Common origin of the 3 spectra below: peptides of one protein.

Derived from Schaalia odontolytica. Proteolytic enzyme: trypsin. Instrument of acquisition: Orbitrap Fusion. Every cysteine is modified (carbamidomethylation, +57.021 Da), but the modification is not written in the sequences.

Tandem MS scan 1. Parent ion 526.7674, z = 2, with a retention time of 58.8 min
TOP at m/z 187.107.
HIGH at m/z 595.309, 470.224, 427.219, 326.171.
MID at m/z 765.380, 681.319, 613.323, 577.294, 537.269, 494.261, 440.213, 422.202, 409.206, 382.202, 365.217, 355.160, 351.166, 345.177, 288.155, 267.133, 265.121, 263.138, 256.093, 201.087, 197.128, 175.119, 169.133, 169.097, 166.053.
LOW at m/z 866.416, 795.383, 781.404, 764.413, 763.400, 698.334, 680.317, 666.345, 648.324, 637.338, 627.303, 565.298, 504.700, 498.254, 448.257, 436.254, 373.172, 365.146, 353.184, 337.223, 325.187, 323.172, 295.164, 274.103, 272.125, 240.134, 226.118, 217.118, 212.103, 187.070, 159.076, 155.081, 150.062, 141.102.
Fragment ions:
y2: 187.107
y3: 288.155
y6: 613.323
y8: 781.404
b2: 201.087
b3: 272.125
b5: 440.213
b6: 537.269
b8: 765.380
b9: 866.416
y2-H2O: 169.097
y5-H2O: 498.254
y6-H2O: 595.309
y7-H2O: 666.345
y8-H2O: 763.400
b4-H2O: 351.166
b5-H2O: 422.202
int(PV-CO): 169.133
int(PV): 197.128
int(AAP): 240.134
int(PVE): 326.171
int(PAPV): 365.217
int(PVET): 427.219
int(PAPVE): 494.261
Potential peptides:
#1 EAAPAPVETPA [99%]

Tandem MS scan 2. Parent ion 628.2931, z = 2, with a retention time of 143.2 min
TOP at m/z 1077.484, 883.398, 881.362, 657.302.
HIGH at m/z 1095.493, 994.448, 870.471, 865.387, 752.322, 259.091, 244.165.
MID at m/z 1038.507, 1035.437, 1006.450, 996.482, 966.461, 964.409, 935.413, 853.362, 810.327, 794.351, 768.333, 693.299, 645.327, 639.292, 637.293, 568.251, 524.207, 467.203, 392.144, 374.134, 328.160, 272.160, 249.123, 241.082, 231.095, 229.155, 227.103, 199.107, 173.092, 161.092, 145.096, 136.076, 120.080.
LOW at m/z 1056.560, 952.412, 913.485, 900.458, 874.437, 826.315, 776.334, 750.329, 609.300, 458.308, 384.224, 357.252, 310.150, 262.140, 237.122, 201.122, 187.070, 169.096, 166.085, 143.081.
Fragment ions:
y2: 161.092
y3: 262.140
b2: 143.081
b5: 524.207
b6: 637.293
b7: 752.322
b8: 881.362
b9: 994.448
b10: 1095.493
y9-H2O: 966.461
b6-H2O++: 310.150
b10-H2O: 1077.484
a6: 609.300
a8: 853.362
Potential peptides:
#1 AAEDHIDEITAA [99%]

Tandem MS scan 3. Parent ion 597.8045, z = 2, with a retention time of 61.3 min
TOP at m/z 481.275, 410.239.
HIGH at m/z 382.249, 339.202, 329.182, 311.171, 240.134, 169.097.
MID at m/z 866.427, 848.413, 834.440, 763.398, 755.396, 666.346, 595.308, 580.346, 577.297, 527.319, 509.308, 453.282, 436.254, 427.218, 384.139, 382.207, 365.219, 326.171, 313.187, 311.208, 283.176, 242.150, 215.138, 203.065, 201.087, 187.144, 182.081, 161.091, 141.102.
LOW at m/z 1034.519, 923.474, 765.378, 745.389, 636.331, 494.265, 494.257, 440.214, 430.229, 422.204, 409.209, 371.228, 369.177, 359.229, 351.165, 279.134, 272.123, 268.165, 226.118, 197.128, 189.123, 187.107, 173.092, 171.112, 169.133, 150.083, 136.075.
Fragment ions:
y2: 161.091
y4: 329.182
y5: 430.229
y8: 755.396
y10: 923.474
b2: 201.087
b3: 272.123
b4: 369.177
b5: 440.214
b7: 636.331
b8: 765.378
b9: 866.427
b11: 1034.519
y4-H2O: 311.171
b4-H2O: 351.165
b5-H2O: 422.204
b9-H2O: 848.413
a2: 173.092
Potential peptides:
#1 EAAPAPVETPAAA [99%]

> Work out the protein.
Cell division protein FtsZ (ftsZ, A0A0V8RRM9).

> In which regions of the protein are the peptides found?
AAEDHIDEITAA (78-89), EAAPAPVETPA (372-382), EAAPAPVETPAAA (372-384).

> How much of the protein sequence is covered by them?
That is 25 of 417 residues, so 6%.